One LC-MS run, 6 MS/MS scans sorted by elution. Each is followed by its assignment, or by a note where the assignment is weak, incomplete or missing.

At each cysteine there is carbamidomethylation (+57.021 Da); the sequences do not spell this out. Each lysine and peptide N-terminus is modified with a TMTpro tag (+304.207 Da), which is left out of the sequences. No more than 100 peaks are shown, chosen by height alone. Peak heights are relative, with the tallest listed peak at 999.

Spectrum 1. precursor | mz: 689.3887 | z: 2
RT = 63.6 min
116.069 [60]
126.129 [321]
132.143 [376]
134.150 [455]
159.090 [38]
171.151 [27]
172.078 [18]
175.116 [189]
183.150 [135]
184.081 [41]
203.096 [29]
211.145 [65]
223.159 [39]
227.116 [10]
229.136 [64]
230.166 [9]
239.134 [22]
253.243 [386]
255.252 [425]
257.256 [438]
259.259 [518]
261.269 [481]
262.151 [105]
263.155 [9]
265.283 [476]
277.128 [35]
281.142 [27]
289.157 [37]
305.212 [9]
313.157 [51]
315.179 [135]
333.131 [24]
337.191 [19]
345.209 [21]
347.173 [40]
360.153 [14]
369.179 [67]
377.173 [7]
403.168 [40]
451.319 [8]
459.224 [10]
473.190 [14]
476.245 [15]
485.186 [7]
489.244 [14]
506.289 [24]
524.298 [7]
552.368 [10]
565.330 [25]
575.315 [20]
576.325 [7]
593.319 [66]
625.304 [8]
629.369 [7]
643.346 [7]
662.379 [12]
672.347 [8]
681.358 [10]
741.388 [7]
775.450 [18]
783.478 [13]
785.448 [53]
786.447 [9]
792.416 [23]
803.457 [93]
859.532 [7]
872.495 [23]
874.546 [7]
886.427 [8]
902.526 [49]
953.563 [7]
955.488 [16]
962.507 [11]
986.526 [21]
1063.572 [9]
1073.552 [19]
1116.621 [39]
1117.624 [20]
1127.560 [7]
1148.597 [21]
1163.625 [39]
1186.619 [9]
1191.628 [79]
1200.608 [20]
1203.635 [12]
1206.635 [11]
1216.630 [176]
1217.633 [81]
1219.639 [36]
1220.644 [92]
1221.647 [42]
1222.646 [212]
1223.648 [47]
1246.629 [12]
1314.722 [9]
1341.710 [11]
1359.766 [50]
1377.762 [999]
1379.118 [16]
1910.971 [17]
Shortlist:
- SNSPIVVDSR (probable, 90%)
Labelled peaks: 1377.762 p+, 134.150 reporter, 132.143 reporter, 126.129 reporter, 175.116 y1+, 262.151 y2+, 803.457 b5+, 593.319 b3+, 785.448 y7+, 902.526 b6+, 1116.621 b8+, 565.330 a3+, 506.289 b2+, 986.526 y9+, 1117.624 b8+ isotope, 575.315 y5+, 476.245 y4+, 360.153 y3-NH3+, 459.224 y4-NH3+, 263.155 y2+ isotope, 1186.619 b9-NH3+, 786.447 y7+ isotope, 305.212 cleaved tag, 377.173 y3+

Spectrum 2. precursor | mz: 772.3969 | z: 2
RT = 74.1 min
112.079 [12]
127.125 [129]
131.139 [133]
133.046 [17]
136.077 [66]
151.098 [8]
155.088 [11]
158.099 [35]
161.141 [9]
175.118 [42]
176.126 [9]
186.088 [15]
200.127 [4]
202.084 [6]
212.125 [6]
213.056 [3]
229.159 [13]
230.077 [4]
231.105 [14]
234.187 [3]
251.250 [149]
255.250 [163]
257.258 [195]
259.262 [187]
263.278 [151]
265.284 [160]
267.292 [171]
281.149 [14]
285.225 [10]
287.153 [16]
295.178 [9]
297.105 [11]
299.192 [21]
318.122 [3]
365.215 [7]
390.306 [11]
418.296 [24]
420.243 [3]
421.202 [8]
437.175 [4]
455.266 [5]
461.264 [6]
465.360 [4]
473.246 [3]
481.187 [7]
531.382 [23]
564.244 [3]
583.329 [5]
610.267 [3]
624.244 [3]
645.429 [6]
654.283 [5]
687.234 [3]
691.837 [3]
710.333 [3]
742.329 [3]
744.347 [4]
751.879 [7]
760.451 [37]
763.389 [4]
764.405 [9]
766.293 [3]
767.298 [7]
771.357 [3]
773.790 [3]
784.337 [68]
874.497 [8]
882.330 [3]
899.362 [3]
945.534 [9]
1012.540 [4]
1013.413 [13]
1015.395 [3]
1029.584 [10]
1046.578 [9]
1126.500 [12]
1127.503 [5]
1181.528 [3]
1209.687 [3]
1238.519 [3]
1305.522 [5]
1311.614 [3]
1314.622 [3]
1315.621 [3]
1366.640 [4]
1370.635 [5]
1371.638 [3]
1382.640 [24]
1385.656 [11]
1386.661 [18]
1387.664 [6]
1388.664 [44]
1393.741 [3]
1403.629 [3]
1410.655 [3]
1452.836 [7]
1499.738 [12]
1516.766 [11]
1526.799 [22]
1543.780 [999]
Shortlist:
- IINDNATYCR (probable, 90%)
Labelled peaks: 1543.780 p+, 131.139 reporter, 127.125 reporter, 784.337 y6+, 136.077 imm(Y), 175.118 y1+, 760.451 b4+, 418.296 b1+, 531.382 b2+, 1013.413 y8+, 1126.500 y9+, 390.306 a1+, 945.534 b6+, 1046.578 b7+, 874.497 b5+, 767.298 y6-NH3+, 481.187 y3-NH3+, 645.429 b3+, 1127.503 y9+ isotope, 763.389 p-H2O++, 899.362 y7+, 318.122 y2-NH3+, 882.330 y7-NH3+

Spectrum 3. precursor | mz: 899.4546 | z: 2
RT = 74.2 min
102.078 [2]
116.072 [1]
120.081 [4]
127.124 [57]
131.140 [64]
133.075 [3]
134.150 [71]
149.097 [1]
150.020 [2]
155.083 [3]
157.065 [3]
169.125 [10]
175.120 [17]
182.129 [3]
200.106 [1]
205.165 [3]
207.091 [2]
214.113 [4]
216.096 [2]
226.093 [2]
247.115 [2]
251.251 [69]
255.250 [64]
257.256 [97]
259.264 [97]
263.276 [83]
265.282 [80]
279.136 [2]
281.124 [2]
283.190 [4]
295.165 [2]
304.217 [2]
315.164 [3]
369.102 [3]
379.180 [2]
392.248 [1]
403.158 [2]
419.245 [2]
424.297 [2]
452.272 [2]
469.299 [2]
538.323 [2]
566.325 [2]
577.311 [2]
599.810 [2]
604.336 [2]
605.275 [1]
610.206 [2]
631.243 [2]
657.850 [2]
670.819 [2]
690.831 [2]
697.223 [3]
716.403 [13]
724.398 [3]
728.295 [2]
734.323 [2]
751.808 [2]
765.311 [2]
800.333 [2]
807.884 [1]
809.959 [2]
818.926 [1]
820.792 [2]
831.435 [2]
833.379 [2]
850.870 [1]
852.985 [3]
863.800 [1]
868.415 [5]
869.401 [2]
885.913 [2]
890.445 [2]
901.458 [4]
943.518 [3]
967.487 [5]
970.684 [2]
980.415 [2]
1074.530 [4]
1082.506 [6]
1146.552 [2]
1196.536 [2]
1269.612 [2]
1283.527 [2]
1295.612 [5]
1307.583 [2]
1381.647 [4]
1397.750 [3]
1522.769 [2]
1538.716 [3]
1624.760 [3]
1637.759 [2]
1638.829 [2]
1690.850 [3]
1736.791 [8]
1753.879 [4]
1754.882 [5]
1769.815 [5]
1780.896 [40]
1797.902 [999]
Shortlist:
- FNSANEDNVTQVR (possible, 60%)
- something unlisted (possible, 40%)
Labelled peaks: 1797.902 p+, 134.150 reporter, 131.140 reporter, 127.124 reporter, 175.120 y1+, 716.403 y6+, 1082.506 b7+, 967.487 b6+, 1295.612 b9+, 120.081 imm(F), 1074.530 y9+, 724.398 b4+, 1196.536 b8+, 538.323 a2+, 831.435 y7+, 566.325 b2+, 890.445 p-H2O++

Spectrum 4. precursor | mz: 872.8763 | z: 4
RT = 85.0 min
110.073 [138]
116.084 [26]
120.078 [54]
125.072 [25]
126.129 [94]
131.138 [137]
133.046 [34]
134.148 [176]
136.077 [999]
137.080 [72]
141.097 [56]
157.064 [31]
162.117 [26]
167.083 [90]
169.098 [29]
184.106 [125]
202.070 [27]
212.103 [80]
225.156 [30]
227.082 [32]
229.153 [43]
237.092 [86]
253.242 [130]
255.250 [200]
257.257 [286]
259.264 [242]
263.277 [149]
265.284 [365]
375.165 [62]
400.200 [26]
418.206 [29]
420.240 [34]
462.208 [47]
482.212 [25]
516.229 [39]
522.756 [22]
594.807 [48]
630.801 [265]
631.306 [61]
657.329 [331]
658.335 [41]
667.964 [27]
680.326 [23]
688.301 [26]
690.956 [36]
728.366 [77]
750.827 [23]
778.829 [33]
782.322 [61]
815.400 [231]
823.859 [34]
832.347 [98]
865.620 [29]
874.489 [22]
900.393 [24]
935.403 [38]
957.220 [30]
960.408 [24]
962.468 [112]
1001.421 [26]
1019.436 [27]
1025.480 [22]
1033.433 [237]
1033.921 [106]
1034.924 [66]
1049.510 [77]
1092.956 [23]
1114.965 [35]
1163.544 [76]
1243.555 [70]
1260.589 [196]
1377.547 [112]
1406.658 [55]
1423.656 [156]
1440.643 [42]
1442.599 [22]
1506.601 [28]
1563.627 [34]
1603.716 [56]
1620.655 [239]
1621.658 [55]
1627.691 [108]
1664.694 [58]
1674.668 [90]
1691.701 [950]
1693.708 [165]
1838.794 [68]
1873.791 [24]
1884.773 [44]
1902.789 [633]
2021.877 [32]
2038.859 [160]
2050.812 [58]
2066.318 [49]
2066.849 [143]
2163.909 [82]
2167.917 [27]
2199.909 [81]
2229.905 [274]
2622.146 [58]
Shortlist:
- DGPM(ox)CMHDNQGGAPNYYPNSFSAPEQQR (possible, 60%)
- DGPMCM(ox)HDNQGGAPNYYPNSFSAPEQQR (unlikely, 35%)
The fragments leave the site open.
Labelled peaks for the leading candidate: 136.077 imm(Y), 1691.701 b13+, 1902.789 b15+, 657.329 y5+, 630.801 y11++, 1620.655 b12+, 1033.433 b16++, 815.400 y7+, 1260.589 y11+, 134.148 reporter, 1423.656 y12+, 110.073 imm(H), 131.138 reporter, 184.106 int(PN-CO), 962.468 y8+, 1627.691 b13-CH4SO+, 126.129 reporter, 1674.668 b13-NH3+, 212.103 int(PN), 1049.510 y9+, 728.366 y6+, 1163.544 y10+, 137.080 imm(Y) isotope, 1243.555 y11-NH3+, 1838.794 b15-CH4SO+, 375.165 int(PNY), 782.322 b11++, 631.306 y11++ isotope, 1621.658 b12+ isotope, 120.078 imm(F), 1884.773 b15-H2O+, 658.335 y5+ isotope, 1114.965 b17++, 420.240 b1+, 1563.627 b11+, 169.098 int(AP), 1506.601 b10+

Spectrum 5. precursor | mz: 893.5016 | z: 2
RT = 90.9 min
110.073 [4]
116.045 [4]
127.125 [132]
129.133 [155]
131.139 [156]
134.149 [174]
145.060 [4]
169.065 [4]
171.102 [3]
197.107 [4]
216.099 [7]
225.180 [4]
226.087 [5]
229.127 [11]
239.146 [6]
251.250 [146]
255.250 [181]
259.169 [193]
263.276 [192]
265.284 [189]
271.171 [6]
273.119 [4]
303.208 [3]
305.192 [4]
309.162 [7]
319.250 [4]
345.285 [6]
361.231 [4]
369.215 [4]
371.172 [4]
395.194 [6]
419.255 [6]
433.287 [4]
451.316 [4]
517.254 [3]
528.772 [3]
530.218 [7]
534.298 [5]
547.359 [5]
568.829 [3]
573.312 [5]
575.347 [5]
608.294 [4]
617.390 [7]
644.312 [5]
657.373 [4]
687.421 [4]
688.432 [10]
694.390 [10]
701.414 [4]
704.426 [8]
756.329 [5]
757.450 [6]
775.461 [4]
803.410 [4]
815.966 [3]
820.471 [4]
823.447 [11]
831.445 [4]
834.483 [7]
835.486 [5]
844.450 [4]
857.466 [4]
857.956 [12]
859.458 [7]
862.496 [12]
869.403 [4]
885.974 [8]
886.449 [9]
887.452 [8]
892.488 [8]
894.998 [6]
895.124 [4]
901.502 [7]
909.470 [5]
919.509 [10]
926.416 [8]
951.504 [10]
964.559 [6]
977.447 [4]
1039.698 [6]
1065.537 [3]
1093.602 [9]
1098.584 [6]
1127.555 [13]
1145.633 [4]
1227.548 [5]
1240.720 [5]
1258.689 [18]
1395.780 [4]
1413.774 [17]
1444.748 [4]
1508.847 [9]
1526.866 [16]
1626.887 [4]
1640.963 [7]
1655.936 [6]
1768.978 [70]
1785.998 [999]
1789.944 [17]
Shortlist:
- NGVIFQEGGEK (probable, 90%)
Labelled peaks: 1785.998 p+, 134.149 reporter, 131.139 reporter, 129.133 reporter, 127.125 reporter, 823.447 y5+, 951.504 y6+, 688.432 b4+, 419.255 b1+, 1098.584 y7+, 547.359 a3+, 575.347 b3+, 451.316 y1+

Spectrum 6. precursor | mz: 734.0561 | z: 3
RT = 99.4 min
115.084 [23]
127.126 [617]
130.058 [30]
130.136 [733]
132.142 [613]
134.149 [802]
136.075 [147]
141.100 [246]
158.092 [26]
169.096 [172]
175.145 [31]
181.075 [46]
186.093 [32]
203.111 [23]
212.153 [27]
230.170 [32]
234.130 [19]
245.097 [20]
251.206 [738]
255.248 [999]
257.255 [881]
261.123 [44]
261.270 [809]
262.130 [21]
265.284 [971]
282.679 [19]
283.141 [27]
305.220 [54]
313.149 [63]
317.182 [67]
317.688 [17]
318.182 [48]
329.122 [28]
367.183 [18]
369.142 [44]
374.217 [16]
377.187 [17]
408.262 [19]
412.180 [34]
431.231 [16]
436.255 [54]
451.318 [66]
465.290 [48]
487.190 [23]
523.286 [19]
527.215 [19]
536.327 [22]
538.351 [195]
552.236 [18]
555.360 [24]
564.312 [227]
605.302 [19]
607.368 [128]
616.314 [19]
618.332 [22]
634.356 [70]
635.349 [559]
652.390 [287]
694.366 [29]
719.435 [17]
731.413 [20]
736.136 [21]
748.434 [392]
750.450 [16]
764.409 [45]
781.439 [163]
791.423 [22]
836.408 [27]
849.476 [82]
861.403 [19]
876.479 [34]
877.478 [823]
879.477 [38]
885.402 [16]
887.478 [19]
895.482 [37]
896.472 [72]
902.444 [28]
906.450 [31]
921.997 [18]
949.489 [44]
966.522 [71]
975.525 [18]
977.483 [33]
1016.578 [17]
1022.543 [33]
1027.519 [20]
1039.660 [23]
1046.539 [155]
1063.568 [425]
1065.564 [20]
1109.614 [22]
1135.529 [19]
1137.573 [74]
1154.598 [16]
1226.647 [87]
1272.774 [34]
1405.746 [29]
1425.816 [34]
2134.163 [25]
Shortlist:
- MQALEPYPANENSK (confident, 99%)
Labelled peaks: 877.478 b5+, 134.149 reporter, 130.136 reporter, 127.126 reporter, 132.142 reporter, 635.349 b3+, 1063.568 y7+, 748.434 b4+, 652.390 y3+, 564.312 b2+, 538.351 y2+, 781.439 y4+, 1046.539 y7-NH3+, 136.075 imm(Y), 1226.647 y8+, 849.476 a5+, 1137.573 b7+, 966.522 y6+, 451.318 y1+, 436.255 b1+, 764.409 y4-NH3+, 949.489 y6-NH3+, 895.482 y5+, 412.180 int(PANE), 283.141 int(PAN), 536.327 a2+, 618.332 b3-NH3+, 731.413 b4-NH3+, 605.302 y8-NH3++, 408.262 a1+, 523.286 y7-H2O++

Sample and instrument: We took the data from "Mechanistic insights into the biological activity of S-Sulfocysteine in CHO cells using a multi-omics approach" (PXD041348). Taxonomy: Cricetulus griseus. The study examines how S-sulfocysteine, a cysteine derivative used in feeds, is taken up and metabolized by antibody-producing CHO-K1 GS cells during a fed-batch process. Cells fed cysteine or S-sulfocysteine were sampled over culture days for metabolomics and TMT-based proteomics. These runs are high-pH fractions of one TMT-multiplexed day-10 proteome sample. Digestion was done with trypsin. MS/MS acquired on timsTOF Pro.